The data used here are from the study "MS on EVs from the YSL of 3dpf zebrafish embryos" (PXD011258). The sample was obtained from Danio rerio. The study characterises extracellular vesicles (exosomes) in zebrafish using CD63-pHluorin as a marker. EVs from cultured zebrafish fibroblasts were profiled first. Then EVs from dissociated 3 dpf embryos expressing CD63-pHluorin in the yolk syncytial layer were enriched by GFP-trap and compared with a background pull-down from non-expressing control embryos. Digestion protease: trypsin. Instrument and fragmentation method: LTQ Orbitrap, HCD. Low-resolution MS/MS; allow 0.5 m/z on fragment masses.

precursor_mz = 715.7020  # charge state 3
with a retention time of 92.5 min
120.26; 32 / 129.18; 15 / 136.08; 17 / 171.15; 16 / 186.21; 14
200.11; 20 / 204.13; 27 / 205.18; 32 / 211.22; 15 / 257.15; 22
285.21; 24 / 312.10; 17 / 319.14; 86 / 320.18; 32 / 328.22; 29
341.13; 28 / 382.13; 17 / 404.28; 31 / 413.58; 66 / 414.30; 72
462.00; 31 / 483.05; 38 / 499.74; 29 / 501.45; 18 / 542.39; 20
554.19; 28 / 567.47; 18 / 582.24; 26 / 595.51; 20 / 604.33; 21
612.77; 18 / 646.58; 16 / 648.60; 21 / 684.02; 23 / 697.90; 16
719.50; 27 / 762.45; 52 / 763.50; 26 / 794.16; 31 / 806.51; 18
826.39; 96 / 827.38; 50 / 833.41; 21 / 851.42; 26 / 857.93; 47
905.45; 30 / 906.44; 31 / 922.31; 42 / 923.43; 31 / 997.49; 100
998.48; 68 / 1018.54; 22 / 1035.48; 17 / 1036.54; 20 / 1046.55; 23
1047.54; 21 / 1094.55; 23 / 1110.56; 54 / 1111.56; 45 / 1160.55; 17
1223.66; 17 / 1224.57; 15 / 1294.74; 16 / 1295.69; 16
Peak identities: immonium F 120.26; y1-H2O 129.18; immonium Y 136.08; y3++ 171.15; y2 204.13; b2 205.18; b3 319.14; y3 341.13; y5 483.05; y10++ 499.74; y6 582.24; y12++ 612.77; y8 826.39; y8 iso1 827.38; b8-H2O 833.41; b8 851.42; y17++ 857.93; b9 or y9-H2O 922.31; y10 997.49; y10 iso1 998.48; b10 1035.48; y11 1110.56; y11 iso1 1111.56; y12 1223.66; y12 iso1 1224.57; y13 1294.74
First choice: FGNLYNAAAILGNPM[+15.9949]VAAHGK
Probability: 99%
Elemental formula: C96H149N27O27S
Calculated monoisotopic mass: 2144.0837 Da
Error: +0.2 ppm
Bond coverage: 12 of 20
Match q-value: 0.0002
From protein: Embryonic 1 beta-globin (hbbe1.3, O93548)
Residues: 46-66
Stretches of unproven order: F1-G2, Y5-A8, G12-N13, P14-M15, G20-K21